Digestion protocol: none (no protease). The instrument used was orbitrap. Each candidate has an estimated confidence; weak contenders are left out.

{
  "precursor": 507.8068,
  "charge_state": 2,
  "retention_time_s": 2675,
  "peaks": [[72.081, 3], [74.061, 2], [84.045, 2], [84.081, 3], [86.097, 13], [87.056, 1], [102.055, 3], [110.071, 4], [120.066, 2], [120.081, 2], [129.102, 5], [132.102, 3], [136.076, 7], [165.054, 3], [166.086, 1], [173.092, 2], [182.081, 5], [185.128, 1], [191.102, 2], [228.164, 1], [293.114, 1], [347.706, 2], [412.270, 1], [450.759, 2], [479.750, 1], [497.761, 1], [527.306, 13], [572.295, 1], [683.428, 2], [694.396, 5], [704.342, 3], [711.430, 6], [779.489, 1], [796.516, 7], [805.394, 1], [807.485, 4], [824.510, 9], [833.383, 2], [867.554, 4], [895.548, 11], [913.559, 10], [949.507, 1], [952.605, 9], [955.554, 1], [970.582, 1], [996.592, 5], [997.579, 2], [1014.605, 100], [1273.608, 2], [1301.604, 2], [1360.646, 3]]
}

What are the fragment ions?
120.066 [y(1)] | 191.102 [y(2)] | 527.306 [b(4)] | 711.430 [b(6)] | 824.510 [b(7)] | 895.548 [b(8)] | 102.055 [y(1)-H2O] | 173.092 [y(2)-H2O] | 694.396 [b(6)-NH3] | 347.706 [b(6)-NH3 2+] | 807.485 [b(7)-NH3] | 683.428 [a(6)] | 796.516 [a(7)] | 867.554 [a(8)] | 1014.605 [precursor] | 72.081 [imm. V] | 74.061 [imm. T] | 86.097 [imm. L/I]

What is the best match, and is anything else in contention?
RVRDIAIAT, probability 0.98